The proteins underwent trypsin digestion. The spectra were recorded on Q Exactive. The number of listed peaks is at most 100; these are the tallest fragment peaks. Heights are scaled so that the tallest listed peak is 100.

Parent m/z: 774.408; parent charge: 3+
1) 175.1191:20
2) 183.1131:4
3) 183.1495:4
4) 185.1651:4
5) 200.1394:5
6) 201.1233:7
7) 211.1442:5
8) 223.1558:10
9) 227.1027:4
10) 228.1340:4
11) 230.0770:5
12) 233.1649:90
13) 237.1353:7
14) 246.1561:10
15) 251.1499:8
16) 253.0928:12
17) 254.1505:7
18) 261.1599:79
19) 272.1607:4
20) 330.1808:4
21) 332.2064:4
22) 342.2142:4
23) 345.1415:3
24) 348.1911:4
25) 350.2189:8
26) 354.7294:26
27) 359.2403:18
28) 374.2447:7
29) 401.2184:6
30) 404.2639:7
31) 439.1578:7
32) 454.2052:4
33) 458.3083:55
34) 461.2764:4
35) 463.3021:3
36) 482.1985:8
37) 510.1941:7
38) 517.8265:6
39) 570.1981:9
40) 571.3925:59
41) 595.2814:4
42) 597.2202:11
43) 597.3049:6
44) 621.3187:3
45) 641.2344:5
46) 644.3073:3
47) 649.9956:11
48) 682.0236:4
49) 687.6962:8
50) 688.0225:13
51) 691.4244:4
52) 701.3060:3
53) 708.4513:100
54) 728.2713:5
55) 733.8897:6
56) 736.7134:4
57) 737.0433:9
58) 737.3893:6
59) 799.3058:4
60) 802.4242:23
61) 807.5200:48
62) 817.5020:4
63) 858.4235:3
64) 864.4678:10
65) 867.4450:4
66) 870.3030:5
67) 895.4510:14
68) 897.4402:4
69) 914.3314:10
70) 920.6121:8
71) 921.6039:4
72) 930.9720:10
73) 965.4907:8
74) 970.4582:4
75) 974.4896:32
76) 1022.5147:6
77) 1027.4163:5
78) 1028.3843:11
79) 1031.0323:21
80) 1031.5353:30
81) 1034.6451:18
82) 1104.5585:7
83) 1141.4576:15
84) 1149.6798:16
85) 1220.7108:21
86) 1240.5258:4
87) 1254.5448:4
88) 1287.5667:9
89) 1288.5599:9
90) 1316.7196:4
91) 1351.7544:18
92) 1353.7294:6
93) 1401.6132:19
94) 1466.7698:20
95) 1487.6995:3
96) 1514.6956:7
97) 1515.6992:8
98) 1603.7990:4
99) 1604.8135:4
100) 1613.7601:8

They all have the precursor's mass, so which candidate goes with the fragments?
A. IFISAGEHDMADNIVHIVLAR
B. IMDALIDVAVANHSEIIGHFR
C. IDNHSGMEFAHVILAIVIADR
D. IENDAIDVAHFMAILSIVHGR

Answer: A
For the b and y ions, the match counts are 32 for A, 2 for B, 2 for C and 2 for D.

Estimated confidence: 0.99
Marked peaks: 175.1191: y(1) +R, 246.1561: y(2) +A, 359.2403: y(3) +L, 458.3083: y(4) +V, 571.3925: y(5) +I, 708.4513: y(6) +H, 354.7294: y(6) 2+, 807.5200: y(7) +V, 404.2639: y(7) 2+, 920.6121: y(8) +I, 1034.6451: y(9) +N, 517.8265: y(9) 2+, 1149.6798: y(10) +D, 1220.7108: y(11) +A, 1351.7544: y(12) +M, 1466.7698: y(13) +D, 733.8897: y(13) 2+, 802.4242: y(14) 2+ +H, 895.4510: y(16) 2+ +GE, 930.9720: y(17) 2+ +A, 974.4896: y(18) 2+ +S, 649.9956: y(18) 3+, 1031.0323: y(19) 2+ +I, 1104.5585: y(20) 2+ +F, 736.7134: y(20) 3+, 261.1599: b(2) +IF, 374.2447: b(3) +I, 461.2764: b(4) +S, 970.4582: b(9), 1287.5667: b(12) +MAD, 1401.6132: b(13) +N, 701.3060: b(13) 2+, 1514.6956: b(14) +I, 1613.7601: b(15) +V, 342.2142: y(3)-NH3, 691.4244: y(6)-NH3, 858.4235: y(15)-NH3 2+, 965.4907: y(18)-H2O 2+, 1022.5147: y(19)-NH3 2+, 233.1649: a(2), 183.1131: internal IS-H2O, 200.1394: internal NI-CO, 201.1233: internal IS, 223.1558: internal HI-CO, 228.1340: internal NI, 230.0770: internal DN, 237.1353: internal VH, 251.1499: internal HI, 253.0928: internal HD, 254.1505: internal ISA-H2O, 272.1607: internal ISA, 330.1808: internal FIS-H2O, 345.1415: internal SAGE, 348.1911: internal FIS, 350.2189: internal IVH, 439.1578: internal GEHD, 463.3021: internal IVHI, 737.0433: y(20) 3+ M+1, 1031.5353: y(19) 2+ M+1, 1288.5599: b(12) M+1, 1515.6992: b(14) M+1